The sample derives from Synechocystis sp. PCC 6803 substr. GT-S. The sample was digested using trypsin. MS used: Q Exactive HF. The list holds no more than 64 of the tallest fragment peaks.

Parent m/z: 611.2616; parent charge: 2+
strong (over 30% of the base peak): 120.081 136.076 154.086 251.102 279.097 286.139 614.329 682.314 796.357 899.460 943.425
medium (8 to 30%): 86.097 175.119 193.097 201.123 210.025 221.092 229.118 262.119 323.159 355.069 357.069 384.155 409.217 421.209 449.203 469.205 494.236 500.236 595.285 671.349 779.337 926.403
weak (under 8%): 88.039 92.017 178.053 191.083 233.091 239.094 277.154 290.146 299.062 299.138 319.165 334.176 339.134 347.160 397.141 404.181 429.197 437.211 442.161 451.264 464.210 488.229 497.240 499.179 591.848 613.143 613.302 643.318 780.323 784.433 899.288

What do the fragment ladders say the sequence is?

Precursor neutral mass is 1220.509 Da (m/z 611.2616, charge state 2+).

y ladder as read from the C-terminus, with water plus a proton (19.018) as the base:
y1 175.119: +156.101 = R
y2 290.146: +115.027 = D
y3 437.211: +147.065 = F
y4 494.236: +57.025 = G
y5 595.285: +101.049 = T
y6 682.314: +87.029 = S
y7 796.357: +114.043 = N
y8 943.425: +147.068 = F
Between the last y ion and the whole peptide (MH+): 278.09 = a gap that could be D + Y, or F + M, or M + M(+15.99)

That gives {278.09}FNSTGFDR; these steps do not settle the rest.

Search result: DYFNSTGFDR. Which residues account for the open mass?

The gap of 278.09 is DY, calculated 278.090.
The whole peptide comes to 1220.510 Da, against 1220.509 measured.

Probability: 0.99
Marked peaks: 88.039 -> a1; 120.081 -> imm. F; 136.076 -> imm. Y; 175.119 -> y1; 251.102 -> a2; 262.119 -> int. FN; 279.097 -> b2; 290.146 -> y2; 437.211 -> y3; 494.236 -> y4; 595.285 -> y5; 682.314 -> y6; 779.337 -> y7-NH3; 796.357 -> y7; 926.403 -> y8-NH3; 943.425 -> y8